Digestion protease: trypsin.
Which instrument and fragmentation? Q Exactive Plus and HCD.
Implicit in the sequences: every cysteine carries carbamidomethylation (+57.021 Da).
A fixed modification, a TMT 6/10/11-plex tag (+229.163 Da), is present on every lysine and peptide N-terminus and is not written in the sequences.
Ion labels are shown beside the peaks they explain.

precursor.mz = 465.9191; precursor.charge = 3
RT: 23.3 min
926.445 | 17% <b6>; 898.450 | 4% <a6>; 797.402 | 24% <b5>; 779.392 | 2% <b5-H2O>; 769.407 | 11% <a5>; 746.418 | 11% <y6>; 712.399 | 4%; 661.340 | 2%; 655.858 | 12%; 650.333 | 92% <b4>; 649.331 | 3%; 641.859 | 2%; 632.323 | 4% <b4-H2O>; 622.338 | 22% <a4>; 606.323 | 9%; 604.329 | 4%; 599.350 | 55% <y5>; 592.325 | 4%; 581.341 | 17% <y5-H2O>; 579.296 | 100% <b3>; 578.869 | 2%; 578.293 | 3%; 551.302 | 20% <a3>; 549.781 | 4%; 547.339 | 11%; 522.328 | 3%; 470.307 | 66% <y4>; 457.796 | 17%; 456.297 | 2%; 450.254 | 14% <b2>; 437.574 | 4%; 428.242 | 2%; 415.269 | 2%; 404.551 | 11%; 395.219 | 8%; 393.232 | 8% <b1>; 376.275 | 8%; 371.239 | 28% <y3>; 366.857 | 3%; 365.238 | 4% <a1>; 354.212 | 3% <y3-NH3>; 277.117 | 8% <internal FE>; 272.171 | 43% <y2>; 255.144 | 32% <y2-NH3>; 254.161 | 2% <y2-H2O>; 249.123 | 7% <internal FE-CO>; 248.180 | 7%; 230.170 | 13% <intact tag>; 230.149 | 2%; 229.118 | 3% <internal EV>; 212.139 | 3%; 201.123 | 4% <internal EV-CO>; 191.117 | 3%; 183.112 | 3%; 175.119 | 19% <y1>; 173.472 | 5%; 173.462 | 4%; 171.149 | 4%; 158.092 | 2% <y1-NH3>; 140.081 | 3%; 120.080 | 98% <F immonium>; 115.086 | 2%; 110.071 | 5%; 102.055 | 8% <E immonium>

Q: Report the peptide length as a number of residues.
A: 10 residues.

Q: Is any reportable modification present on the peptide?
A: Modifications to report: none.

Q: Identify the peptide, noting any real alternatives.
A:
1. YGEAFEVVPR (0.99)